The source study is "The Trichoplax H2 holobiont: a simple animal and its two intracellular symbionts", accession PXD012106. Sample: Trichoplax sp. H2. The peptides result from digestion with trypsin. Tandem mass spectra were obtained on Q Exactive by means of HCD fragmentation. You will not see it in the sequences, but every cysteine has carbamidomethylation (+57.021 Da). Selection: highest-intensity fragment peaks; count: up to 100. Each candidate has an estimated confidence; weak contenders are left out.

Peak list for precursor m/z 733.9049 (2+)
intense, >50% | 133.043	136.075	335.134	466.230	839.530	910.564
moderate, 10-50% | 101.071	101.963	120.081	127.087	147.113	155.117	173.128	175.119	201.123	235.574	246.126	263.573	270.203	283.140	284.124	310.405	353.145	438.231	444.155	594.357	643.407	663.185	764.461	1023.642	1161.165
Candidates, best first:
1. [Gln->pyro-Glu]-QATCIAPVNIAVVK, 0.90
Calculated monoisotopic mass: 1465.7963 Da
Intensity explained: 42%
Bonds covered: 6 of 13
Source protein: Diphosphomevalonate decarboxylase (TRIADDRAFT_55561, B3RV83)
Location: 6-19
Precursor neutral mass: 1465.795 Da
Fragment assignments:
* 839.53 = y_8
* 910.56 = y_9
* 133.04 = Imm-C(cam)
* 444.16 = b_4
* 284.12 = b_3
* 594.36 = internal PVNIAV
* 1023.64 = y_10
* 643.41 = y_6
* 101.07 = Imm-Q
* 147.11 = y_1